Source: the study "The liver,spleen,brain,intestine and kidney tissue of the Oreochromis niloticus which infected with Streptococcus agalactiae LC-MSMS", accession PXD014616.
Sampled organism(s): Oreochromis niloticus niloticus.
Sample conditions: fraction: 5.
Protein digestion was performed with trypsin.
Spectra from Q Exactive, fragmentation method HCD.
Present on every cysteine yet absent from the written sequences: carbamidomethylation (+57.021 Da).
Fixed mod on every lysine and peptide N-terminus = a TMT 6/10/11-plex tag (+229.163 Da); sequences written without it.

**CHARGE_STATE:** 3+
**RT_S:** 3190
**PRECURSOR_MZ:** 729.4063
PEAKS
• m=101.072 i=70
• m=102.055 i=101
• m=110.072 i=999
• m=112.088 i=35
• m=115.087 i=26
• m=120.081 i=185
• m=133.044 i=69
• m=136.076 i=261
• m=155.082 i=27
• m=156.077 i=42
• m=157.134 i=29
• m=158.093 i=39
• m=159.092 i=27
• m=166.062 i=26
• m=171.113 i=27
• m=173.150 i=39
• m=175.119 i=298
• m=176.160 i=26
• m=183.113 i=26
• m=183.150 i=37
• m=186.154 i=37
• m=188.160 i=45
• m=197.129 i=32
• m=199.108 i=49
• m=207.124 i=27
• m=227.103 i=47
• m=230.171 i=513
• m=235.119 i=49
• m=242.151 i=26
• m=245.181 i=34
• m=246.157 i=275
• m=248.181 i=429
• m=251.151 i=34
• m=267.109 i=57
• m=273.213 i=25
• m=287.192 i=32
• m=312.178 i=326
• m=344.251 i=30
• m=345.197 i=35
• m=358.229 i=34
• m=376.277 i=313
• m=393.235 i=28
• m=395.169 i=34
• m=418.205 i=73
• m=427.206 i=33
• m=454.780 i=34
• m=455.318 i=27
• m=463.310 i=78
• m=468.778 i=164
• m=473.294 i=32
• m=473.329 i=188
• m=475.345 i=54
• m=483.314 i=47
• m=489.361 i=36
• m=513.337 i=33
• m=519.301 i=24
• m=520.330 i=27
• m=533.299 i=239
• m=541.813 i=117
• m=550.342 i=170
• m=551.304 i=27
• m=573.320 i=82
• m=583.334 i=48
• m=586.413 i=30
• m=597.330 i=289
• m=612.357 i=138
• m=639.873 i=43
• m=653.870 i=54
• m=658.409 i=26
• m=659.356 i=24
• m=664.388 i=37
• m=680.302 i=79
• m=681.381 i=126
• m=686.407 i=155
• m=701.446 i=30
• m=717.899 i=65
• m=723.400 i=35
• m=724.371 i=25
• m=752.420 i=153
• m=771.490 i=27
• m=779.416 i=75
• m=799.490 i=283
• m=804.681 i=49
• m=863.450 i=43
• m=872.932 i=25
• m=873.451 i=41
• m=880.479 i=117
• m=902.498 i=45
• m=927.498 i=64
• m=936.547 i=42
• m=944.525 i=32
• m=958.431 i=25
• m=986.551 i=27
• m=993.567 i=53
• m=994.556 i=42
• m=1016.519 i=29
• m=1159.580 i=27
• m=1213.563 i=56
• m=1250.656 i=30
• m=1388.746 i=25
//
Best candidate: QNTLLHEQIQAMSSK (firm, 99%)
PTMs: only the fixed ones
Chemical formula: C88[13C]8H162N24[15N]2O29S
Monoisotopic mass: 2185.1931 Da
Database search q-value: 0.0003
Measured neutral mass: 2185.197 Da
Order taken from the database: N2-T3
Assigned peaks:
mz,ion
376.28,y1+
463.31,y2+
550.34,y3+
681.38,y4+
752.42,y5+
880.48,y6+
993.57,y7+
1250.66,y9+
358.23,b1+
573.32,b3+
686.41,b4+
799.49,b5+
936.55,b6+
468.78,b6++
533.30,b7++
597.33,b8++
653.87,b9++
717.90,b10++
863.45,y6-NH3+
658.41,a4+
771.49,a5+
723.40,precursor-H2O+++
395.17,internal-HEQ
101.07,immonium Q
102.06,immonium E
110.07,immonium H
230.17,whole tag